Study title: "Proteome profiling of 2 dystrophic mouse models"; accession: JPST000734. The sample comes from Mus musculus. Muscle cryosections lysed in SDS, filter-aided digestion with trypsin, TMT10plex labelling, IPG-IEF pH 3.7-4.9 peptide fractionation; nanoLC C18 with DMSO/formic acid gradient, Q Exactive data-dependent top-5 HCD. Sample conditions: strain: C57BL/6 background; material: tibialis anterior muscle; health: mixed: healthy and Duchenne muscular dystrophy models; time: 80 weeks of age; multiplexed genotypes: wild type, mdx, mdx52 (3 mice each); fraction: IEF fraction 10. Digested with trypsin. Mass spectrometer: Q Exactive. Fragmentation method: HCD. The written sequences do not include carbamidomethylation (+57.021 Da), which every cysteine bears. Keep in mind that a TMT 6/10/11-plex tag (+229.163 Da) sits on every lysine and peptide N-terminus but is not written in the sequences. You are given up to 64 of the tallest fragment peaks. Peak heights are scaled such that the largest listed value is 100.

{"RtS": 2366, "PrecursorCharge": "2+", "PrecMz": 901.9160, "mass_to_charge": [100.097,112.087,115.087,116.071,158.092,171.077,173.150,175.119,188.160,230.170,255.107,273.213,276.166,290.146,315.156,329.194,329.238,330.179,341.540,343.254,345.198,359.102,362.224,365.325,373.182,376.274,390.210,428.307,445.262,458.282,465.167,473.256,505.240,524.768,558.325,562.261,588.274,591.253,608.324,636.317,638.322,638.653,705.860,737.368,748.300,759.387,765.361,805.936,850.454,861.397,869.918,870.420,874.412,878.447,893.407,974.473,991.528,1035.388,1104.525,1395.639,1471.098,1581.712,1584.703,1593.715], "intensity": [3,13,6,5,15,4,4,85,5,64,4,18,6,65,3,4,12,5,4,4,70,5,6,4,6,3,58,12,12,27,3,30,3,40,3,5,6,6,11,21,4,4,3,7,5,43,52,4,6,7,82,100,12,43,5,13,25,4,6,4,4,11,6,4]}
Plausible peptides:
#1 DQYELLCM[Oxidation]DNTR (0.99)
Modified residues: oxidation on M8 | Elemental formula: C71[13C]4H120N19[15N]O27S2 | Precursor mass error: -0.2 ppm | Explained intensity: 66% | Backbone bonds with an ion: 10 of 11 | Protein: Inhibitor of carbonic anhydrase (Inhca, Q9DBD0) | Protein positions: 240-251 | Species: Mus musculus | Measured neutral mass: 1801.817 Da
Ions assigned: Imm-R-17 at 112.087 | y1-17 at 158.092 | y1 at 175.119 | cleaved tag at 230.170 | y2 at 276.166 | b1 at 345.198 | y3-17 at 373.182 | y3 at 390.210 | a2 at 445.262 | b2 at 473.256 | y4 at 505.240 | y5-64 at 588.274 | a3 at 608.324 | b3 at 636.317 | a4 at 737.368 | y6-64 at 748.300 | b4 at 765.361 | a5 at 850.454 | precursor-64^2+ at 869.918 | precursor-64^2+ iso1 at 870.420 | b5 at 878.447 | precursor-17^2+ at 893.407 | y8-64 at 974.473 | b6 at 991.528